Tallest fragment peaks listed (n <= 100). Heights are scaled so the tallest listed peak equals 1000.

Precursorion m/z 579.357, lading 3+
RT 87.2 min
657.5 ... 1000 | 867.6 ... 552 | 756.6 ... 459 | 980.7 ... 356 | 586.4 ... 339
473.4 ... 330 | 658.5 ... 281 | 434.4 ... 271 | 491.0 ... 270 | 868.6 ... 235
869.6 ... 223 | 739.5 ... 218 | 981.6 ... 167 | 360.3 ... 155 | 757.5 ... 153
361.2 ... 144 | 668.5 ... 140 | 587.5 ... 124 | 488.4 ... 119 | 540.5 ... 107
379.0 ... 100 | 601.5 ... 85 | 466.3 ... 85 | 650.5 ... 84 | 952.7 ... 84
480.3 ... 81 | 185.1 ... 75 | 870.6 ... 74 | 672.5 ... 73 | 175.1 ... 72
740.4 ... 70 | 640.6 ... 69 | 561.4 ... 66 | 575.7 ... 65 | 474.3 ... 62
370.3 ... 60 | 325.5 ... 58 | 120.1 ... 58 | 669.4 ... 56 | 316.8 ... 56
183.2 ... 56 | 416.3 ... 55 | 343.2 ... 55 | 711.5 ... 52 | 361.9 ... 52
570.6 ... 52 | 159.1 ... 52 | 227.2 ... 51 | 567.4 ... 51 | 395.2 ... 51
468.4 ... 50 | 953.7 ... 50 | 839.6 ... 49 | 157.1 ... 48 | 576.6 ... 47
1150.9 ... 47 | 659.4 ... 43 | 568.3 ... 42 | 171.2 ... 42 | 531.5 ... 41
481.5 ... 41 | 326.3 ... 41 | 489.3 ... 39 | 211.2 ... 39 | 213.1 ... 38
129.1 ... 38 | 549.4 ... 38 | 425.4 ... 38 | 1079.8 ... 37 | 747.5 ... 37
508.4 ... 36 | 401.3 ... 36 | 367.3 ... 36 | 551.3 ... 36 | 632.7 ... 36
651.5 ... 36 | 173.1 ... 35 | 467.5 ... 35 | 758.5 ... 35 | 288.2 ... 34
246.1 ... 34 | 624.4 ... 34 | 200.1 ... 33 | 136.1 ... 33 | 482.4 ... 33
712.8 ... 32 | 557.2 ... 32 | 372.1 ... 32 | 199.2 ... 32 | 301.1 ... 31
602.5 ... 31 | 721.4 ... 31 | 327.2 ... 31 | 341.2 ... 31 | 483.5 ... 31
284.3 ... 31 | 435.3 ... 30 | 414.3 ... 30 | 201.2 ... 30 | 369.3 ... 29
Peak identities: y_1 +R (175.1) | y_2 +A (246.1) | y_3 +N (360.3) | y_4 +L (473.4) | y_5 +L (586.4) | y_6 +A (657.5) | y_7 +V (756.6) | y_7 2+ (379.0) | b_3 +RPL (367.3) | b_4 +L (480.3) | b_5 +S (567.4) | b_6 +T (668.5) | b_7 +A (739.5) | b_8 +Q (867.6) | b_8 2+ (434.4) | b_9 +L (980.7) | b_9 2+ (491.0) | b_10 +V (1079.8) | b_10 2+ (540.5) | b_11 +A (1150.9) | b_5-H2O (549.4) | b_6-H2O (650.5) | a_9 (952.7) | y_4 isotope (474.3) | y_5 isotope (587.5) | y_6 isotope (658.5) | b_6 isotope (669.4) | b_7 isotope (740.4) | y_7 isotope (757.5) | b_8 isotope (868.6) | b_9 isotope (981.6)
Top hit: RPLLSTAQLVALLNAR
Probability: 0.99
Not ruled out: none
Modified residues: none; Calculated mass: 1735.0468 Da; Explained intensity: 64%; Protein: Uncharacterized protein (TGME49_202220, S8F387); Organism: Toxoplasma gondii; Stretches of unproven order: R1-L3

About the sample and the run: Sample origin: Toxoplasma gondii. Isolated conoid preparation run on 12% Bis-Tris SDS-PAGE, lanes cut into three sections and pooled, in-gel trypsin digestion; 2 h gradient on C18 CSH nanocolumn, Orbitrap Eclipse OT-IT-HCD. The protease used was trypsin. Spectra from Orbitrap Eclipse. Fragment tolerance: 0.5 m/z.